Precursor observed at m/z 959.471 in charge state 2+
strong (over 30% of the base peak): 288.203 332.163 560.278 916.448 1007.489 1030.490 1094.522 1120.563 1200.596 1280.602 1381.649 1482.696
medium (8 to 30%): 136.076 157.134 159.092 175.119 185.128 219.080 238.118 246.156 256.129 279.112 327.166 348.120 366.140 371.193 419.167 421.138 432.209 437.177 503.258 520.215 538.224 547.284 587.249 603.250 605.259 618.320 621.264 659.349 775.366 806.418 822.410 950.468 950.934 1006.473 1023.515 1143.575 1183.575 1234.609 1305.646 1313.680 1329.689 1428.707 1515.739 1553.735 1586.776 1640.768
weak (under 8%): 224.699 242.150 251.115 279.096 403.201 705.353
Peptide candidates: unknown
Neutral mass: 1916.927 Da

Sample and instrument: The protease used was trypsin. Which instrument and fragmentation? Q Exactive HF and HCD.